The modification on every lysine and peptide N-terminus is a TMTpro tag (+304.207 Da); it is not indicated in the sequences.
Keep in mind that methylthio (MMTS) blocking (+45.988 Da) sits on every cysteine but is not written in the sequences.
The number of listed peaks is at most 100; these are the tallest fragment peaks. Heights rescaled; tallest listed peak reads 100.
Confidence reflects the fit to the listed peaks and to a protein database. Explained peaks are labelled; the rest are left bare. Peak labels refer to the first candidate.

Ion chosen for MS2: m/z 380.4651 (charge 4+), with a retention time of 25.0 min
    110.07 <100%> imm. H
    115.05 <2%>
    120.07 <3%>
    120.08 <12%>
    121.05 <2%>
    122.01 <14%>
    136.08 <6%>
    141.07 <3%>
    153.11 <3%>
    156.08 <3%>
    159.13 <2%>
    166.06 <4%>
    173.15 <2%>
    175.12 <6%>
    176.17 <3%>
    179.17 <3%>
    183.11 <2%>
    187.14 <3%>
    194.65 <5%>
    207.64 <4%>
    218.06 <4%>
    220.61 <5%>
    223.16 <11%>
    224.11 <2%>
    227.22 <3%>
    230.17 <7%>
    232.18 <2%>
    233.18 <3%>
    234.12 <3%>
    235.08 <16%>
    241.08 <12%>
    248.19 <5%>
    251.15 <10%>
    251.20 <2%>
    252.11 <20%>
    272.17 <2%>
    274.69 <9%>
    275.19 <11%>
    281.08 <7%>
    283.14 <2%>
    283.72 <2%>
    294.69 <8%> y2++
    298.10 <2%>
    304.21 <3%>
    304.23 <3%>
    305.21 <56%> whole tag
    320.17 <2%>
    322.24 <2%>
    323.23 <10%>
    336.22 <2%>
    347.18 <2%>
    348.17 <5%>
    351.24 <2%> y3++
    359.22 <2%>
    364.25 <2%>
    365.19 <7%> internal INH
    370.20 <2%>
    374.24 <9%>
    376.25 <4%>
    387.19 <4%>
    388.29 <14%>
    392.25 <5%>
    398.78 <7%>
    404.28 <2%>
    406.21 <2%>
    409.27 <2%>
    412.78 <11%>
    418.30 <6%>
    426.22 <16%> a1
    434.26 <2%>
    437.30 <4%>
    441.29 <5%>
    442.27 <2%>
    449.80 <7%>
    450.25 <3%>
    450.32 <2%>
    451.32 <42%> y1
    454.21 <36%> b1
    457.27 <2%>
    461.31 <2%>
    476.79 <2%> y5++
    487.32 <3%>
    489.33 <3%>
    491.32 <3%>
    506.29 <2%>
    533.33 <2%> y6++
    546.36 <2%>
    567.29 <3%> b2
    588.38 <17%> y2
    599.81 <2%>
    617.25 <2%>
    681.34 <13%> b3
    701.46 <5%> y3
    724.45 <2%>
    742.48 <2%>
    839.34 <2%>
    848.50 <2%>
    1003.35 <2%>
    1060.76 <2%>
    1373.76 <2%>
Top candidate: CINHLHK (confidence 99%)
Modified residues: only the fixed ones
Calculated mass: 1517.8456 Da
Explained intensity: 45%
Protein: Scaffold attachment factor B1 (SAFB, Q15424)
Protein positions: 463-469
Residues the ladder does not order: none

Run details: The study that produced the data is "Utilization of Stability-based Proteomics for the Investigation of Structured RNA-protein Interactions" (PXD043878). Derived from Homo sapiens. Recorded for this sample: strain: LNCaP; material: nuclear lysate. Proteolysis: trypsin. Instrument used: Orbitrap Exploris 480. Fragmentation used: HCD.